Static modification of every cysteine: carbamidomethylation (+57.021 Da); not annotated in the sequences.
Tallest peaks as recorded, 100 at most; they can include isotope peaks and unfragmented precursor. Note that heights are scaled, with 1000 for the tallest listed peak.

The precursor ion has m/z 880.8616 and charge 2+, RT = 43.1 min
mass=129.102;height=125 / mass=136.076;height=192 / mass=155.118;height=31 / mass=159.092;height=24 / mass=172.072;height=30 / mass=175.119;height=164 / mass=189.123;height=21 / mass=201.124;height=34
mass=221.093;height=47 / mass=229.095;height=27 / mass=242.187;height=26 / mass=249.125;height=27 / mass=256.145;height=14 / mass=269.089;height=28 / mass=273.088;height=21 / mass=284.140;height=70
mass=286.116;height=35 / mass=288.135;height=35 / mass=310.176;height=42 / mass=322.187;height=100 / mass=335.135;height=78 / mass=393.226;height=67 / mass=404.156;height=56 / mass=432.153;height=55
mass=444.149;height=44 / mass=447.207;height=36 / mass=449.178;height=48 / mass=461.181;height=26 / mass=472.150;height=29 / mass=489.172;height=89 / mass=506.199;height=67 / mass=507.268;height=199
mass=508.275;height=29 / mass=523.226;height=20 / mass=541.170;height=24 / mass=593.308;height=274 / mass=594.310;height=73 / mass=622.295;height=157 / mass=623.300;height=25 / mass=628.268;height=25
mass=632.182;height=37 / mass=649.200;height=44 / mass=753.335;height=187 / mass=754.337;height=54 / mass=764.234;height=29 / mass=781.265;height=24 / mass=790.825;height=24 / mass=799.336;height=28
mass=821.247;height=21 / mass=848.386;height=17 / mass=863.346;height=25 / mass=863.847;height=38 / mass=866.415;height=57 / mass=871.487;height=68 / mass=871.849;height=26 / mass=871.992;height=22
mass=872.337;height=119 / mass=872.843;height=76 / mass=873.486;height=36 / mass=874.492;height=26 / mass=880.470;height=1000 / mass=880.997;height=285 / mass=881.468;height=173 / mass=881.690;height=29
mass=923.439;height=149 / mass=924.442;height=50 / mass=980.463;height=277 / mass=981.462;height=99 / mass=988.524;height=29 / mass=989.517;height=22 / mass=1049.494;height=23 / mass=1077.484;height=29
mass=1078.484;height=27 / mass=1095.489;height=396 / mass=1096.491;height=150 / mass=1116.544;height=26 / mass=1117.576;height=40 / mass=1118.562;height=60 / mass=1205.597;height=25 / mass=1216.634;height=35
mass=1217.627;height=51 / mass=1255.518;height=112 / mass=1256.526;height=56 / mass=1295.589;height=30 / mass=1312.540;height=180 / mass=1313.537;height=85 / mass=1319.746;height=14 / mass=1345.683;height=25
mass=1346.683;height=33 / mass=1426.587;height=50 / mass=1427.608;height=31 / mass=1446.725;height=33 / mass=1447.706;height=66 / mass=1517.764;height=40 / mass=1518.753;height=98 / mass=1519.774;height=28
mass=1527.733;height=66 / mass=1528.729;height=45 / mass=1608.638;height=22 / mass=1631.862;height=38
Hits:
* YGNNGCN(+0.98)GGLMDNAFR | high, 99%
Modifications: deamidation on N7
Error: +2.5 ppm
Backbone bonds with an ion: 15 of 15
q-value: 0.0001
From protein: Cathepsin L (PSYICH_LOCUS10168, A0A9P0D0D5)
Precursor neutral mass: 1759.709 Da
Residues the ladder does not order: none
Assigned peaks: 175.119 -> y1; 322.187 -> y2; 393.226 -> y3; 507.268 -> y4; 622.295 -> y5; 753.335 -> y6; 866.415 -> y7; 923.439 -> y8; 980.463 -> y9; 1095.489 -> y10; 1255.518 -> y11; 628.268 -> y11++; 1312.540 -> y12; 1426.587 -> y13; 799.336 -> y15++; 221.093 -> b2; 335.135 -> b3; 449.178 -> b4; 506.199 -> b5; 781.265 -> b7; 1077.484 -> y10-H2O; 432.153 -> b4-NH3; 489.172 -> b5-NH3; 649.200 -> b6-NH3; 764.234 -> b7-NH3; 821.247 -> b8-NH3; 871.849 -> p-H2O++; 172.072 -> GN internal; 229.095 -> NN internal; 286.116 -> GNN internal; 136.076 -> imm(Y); 508.275 -> y4 M+1; 623.300 -> y5 M+1; 754.337 -> y6 M+1; 924.442 -> y8 M+1; 981.462 -> y9 M+1; 1078.484 -> y10-H2O M+1; 1096.491 -> y10 M+1; 1256.526 -> y11 M+1; 1313.537 -> y12 M+1

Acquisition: The sample was sourced from Psylliodes chrysocephalus. Sample conditions: material: whole body, adult females (pool of 4). For digestion, trypsin was used. Fragmentation was carried out by HCD, with Q Exactive as the instrument.